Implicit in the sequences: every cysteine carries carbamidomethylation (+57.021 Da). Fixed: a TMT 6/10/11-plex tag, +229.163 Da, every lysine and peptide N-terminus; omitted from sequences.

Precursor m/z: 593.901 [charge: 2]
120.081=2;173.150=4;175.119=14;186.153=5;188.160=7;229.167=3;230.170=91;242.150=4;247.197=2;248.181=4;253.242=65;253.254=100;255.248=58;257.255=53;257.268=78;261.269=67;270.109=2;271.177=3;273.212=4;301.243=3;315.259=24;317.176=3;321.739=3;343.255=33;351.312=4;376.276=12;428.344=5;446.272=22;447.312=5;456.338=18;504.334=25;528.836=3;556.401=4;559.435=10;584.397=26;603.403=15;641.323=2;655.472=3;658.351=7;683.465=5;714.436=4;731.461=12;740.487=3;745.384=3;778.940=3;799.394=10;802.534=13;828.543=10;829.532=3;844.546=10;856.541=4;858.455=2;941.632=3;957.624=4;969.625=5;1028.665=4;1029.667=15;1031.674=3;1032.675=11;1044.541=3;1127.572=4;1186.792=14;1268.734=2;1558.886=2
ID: LLQVGAK - 99%
Bond coverage: 6 of 6 | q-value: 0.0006 | Protein match: Myosin heavy chain (MGAL_10B062845, A0A8B6EPW8) | Taxon: Mytilus galloprovincialis | Residues whose order the peaks leave open: none
Matched peaks: 376.276 (y1+), 447.312 (y2+), 504.334 (y3+), 603.403 (y4+), 731.461 (y5+), 844.546 (y6+), 343.255 (b1+), 456.338 (b2+), 584.397 (b3+), 683.465 (b4+), 740.487 (b5+), 714.436 (y5-NH3+), 315.259 (a1+), 428.344 (a2+), 556.401 (a3+), 655.472 (a4+), 1186.792 (precursor+), 230.170 (intact tag)

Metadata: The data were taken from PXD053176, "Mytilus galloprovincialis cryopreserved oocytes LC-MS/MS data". Sample organism: Mytilus galloprovincialis. Conditions of this sample: material: oocytes; multiplexed conditions: seawater control, DMSO 1.5 M, ethylene glycol 1.5 M, each cryoprotectant with flash freezing or monitored slow freezing; fraction: 8. Digestion was done with trypsin. The instrument in this experiment was LTQ Orbitrap Elite.